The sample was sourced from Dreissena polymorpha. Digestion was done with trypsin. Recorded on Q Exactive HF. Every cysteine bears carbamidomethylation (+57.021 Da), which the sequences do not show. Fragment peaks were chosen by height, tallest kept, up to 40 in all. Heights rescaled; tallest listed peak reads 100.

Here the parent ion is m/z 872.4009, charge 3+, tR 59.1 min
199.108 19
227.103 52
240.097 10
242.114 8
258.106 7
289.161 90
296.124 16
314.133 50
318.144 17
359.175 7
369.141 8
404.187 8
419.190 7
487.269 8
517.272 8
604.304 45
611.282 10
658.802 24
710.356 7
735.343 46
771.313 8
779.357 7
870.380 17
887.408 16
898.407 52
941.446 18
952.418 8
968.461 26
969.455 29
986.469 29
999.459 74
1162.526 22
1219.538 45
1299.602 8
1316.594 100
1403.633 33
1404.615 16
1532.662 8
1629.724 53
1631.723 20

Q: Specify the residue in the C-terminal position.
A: R, arginine.

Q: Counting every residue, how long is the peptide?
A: 23 amino acid residues.

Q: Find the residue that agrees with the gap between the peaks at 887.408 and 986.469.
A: The residue mass of valine (V) is 99.068, which matches the gap of 99.061.

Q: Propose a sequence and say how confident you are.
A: QEQNKCVVPESPGYTYMSLDGGR [0.99]

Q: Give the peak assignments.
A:
m/z 199.108: PE-CO internal
m/z 227.103: PE internal
m/z 240.097: b2-H2O
m/z 242.114: SPG internal
m/z 258.106: b2
m/z 289.161: y3
m/z 296.124: PES-H2O internal
m/z 314.133: PES internal
m/z 318.144: PGY internal
m/z 359.175: y7-H2O²⁺
m/z 369.141: b3-NH3
m/z 404.187: y4
m/z 419.190: PGYT internal
m/z 487.269: KCVV internal
m/z 517.272: y5
m/z 604.304: y6
m/z 611.282: b5-NH3
m/z 658.802: y12²⁺
m/z 735.343: y7
m/z 771.313: b6-NH3
m/z 870.380: b7-NH3
m/z 887.408: b7
m/z 898.407: y8
m/z 968.461: b8-H2O
m/z 969.455: b8-NH3
m/z 986.469: b8
m/z 999.459: y9
m/z 1162.526: y10
m/z 1219.538: y11
m/z 1299.602: b11
m/z 1316.594: y12
m/z 1403.633: y13
m/z 1532.662: y14
m/z 1629.724: y15

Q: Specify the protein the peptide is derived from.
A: Uncharacterized protein (DPMN_152533, A0A9D4FJQ2), residues 182 to 204 (other genes whose proteins hold it: 2).